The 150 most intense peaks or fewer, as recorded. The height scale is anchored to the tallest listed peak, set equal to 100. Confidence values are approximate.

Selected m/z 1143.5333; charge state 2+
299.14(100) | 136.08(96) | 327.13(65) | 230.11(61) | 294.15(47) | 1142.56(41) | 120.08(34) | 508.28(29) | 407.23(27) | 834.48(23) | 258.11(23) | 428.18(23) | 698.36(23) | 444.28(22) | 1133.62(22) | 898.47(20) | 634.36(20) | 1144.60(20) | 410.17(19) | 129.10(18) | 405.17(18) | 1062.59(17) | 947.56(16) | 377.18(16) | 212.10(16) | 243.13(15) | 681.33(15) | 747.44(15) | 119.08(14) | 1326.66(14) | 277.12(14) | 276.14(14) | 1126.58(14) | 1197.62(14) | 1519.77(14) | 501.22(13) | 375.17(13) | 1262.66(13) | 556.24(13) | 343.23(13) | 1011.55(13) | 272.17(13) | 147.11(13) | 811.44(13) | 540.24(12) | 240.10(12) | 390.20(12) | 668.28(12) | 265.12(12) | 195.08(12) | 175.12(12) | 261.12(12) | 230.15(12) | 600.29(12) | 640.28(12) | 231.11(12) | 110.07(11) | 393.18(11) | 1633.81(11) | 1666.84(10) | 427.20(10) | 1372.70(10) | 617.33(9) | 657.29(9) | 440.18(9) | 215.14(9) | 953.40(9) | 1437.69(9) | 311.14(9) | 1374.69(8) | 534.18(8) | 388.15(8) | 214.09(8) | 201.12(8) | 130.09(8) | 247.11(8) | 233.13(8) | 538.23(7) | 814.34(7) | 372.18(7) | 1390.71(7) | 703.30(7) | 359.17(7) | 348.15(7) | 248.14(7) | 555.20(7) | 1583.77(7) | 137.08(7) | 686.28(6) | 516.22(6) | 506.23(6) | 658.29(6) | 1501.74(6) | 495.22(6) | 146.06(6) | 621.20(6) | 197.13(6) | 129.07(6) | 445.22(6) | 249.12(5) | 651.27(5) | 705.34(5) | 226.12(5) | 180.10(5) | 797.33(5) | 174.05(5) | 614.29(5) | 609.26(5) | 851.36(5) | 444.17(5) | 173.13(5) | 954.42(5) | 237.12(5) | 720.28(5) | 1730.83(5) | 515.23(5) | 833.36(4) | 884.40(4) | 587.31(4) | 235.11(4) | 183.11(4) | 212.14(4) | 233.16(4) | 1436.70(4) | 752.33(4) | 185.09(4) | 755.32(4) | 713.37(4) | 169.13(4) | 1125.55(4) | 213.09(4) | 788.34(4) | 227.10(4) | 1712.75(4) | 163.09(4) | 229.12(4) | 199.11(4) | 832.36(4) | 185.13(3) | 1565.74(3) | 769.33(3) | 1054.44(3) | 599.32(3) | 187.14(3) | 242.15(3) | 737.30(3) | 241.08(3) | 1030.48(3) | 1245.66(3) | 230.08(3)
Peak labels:
147.11	y1+ +K
294.15	y2+ +M(ox)
407.23	y3+ +L
508.28	y4+ +T
698.36	y5+ +W(kyn)
811.44	y6+ +L
898.47	y7+ +S
1011.55	y8+ +L
1126.58	y9+ +D
1197.62	y10+ +A
599.32	y10++
1326.66	y11+ +E
1583.77	y13+ +EQ
1730.83	y14+ +F
327.13	b2+ +YY
428.18	b3+ +T
556.24	b4+ +Q
703.30	b5+ +F
832.36	b6+ +E
129.10	y1-H2O+
130.09	y1-NH3+
276.14	y2-H2O+
277.12	y2-NH3+
343.23	y3-CH4SO+
390.20	y3-NH3+
444.28	y4-CH4SO+
634.36	y5-CH4SO+
681.33	y5-NH3+
747.44	y6-CH4SO+
834.48	y7-CH4SO+
947.56	y8-CH4SO+
1062.59	y9-CH4SO+
1133.62	y10-CH4SO+
1262.66	y11-CH4SO+
1436.70	y12-H2O+
1437.69	y12-NH3+
1519.77	y13-CH4SO+
1565.74	y13-H2O+
1666.84	y14-CH4SO+
410.17	b3-H2O+
538.23	b4-H2O+
686.28	b5-NH3+
814.34	b6-H2O+
299.14	a2+
173.13	internal LS-CO
183.11	internal LS-H2O
187.14	internal TL-CO
197.13	internal TL-H2O
201.12	internal LS
212.10	internal TQ-H2O
215.14	internal TL
229.12	internal DL
230.11	internal TQ
237.12	internal YT-CO
240.10	internal EQ-H2O
247.11	internal YT-H2O
258.11	internal EQ
261.12	internal LM(ox)
265.12	internal YT
359.17	internal TQF-H2O
375.17	internal YTQ-H2O
377.18	internal TQF
393.18	internal YTQ
444.17	internal QEAD
506.23	internal TQFE
120.08	imm F
136.08	imm Y
137.08	imm Y isotope
231.11	internal TQ isotope
Candidate: YYTQFEQEADLSLW(kyn)TLM(ox)K
Conf.: strong
Modified residues: oxidation to kynurenine on W14 and oxidation on M17
Chemical formula: C104H152N22O34S
Monoisotopic mass: 2285.0562 Da
Matched intensity: 66%
Cleavages seen: 16 of 17
Measured neutral mass: 2285.052 Da
Stretches of unproven order: none

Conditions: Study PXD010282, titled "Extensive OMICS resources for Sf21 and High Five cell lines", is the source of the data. Species in the dataset: Spodoptera frugiperda and Trichoplusia ni. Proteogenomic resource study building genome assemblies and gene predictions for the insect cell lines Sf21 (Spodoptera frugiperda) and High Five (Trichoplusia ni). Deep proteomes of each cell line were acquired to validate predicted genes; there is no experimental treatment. The sample: strain: Sf21; material: cells; extract: tryptic peptides, high pH reversed-phase prefractionated; method: MaxQuant Andromeda peak list, HCD FTMS. Proteins were cut into peptides with trypsin. Note that fragments of known charge are reported as if singly charged.